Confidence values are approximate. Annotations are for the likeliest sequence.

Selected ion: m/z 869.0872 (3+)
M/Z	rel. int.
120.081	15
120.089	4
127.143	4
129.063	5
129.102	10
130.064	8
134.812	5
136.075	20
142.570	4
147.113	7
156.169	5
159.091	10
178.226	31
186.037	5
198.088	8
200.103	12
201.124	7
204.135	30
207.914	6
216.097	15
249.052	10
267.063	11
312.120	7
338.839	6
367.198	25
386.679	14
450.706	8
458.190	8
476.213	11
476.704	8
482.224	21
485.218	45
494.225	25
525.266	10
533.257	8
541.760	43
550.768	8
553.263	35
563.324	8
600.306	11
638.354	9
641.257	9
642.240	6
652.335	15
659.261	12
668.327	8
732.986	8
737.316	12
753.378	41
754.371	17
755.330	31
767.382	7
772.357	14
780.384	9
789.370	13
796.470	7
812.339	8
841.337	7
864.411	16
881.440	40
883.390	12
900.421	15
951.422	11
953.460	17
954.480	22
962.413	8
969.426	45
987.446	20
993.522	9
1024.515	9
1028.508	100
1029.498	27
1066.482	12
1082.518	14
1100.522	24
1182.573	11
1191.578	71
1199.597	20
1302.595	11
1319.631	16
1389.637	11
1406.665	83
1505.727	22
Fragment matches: 147.113 y1 +K, 204.135 y2 +G, 367.198 y3 +Y, 482.224 y4 +D, 553.263 y5 +A, 652.335 y6 +V, 753.378 y7 +T, 881.440 y8 +Q, 1028.508 y9 +F, 1191.578 y10 +Y, 1319.631 y11 +Q, 1406.665 y12 +S, 1505.727 y13 +V, 200.103 b2 +QA, 458.190 b4 +EE, 659.261 b6 +SN, 772.357 b7 +L, 900.421 b8 +Q, 987.446 b9 +S, 1100.522 b10 +L, 1199.597 b11 +V, 129.102 y1-H2O, 864.411 y8-NH3, 1302.595 y11-NH3, 1389.637 y12-NH3, 312.120 b3-NH3, 641.257 b6-H2O, 642.240 b6-NH3, 755.330 b7-NH3, 883.390 b8-NH3, 969.426 b9-H2O, 1082.518 b10-H2O, 1182.573 b11-NH3, 198.088 internal-QS-H2O, 201.124 internal-SL, 216.097 internal-QS, 120.081 immonium F, 136.075 immonium Y
Suggested sequence: QAEESNLQSLVSQYFQTVADYGK
Match confidence: secure
PTMs: none
Explained intensity: 62%
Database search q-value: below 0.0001
Measured neutral mass: 2604.240 Da
Order not shown by the fragments: Q1-A2, S5-N6

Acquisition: The protein sample was treated with trypsin for digestion. MS instrument: Orbitrap Fusion Lumos | fragmentation: HCD.